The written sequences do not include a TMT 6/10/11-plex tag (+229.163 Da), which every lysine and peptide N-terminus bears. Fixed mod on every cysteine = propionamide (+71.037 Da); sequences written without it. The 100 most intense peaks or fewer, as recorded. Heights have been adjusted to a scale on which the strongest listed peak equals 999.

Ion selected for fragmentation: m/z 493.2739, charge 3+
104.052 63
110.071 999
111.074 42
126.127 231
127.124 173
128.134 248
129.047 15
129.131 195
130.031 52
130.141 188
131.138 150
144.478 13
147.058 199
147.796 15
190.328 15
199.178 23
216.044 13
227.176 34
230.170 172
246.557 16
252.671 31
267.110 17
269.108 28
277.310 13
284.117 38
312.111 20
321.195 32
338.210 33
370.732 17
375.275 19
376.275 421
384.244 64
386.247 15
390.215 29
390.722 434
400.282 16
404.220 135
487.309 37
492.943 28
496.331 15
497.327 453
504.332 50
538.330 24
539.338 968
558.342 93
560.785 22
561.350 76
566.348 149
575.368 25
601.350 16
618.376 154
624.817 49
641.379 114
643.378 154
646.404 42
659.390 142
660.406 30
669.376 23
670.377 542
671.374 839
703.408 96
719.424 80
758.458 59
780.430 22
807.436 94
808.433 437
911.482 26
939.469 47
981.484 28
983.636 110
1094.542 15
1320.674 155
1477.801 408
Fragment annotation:
- imm. M, 104.052
- imm. H, 110.071
- imm. H isotope, 111.074
- tag reporter, 126.127
- tag reporter, 127.124
- tag reporter, 128.134
- tag reporter, 129.131
- tag reporter, 130.141
- tag reporter, 131.138
- cleaved tag, 230.170
- int HM, 269.108
- int CH-CO, 284.117
- int CH, 312.111
- y1, 376.275
- b2, 384.244
- y4++, 404.220
- b3, 497.327
- y2, 539.338
- a4, 643.378
- y3, 670.377
- b4, 671.374
- y4, 807.436
- b5, 808.433
- a6, 911.482
- b6, 939.469
- y5, 981.484
- p, 1477.801
Possible sequences:
* PGLCHMYK (high)
PTMs: only the fixed ones | Molecular formula: C61[13C]8H110N14[15N]2O15S2 | Monoisotopic mass: 1476.7987 Da | Precursor mass error: +0.8 ppm | Matched intensity: 73% | Residues the ladder does not order: P1-G2

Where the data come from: Sample: Mus musculus. Sample conditions: material: brain myelin; mixed conditions: wild type and FA2H knockout at 6, 13 and 17 months. The enzyme used for digestion was trypsin. Instrument of acquisition: LTQ Orbitrap Velos. These are deconvoluted peaks, so an ion of higher charge, the precursor included, can appear at its 1+ m/z.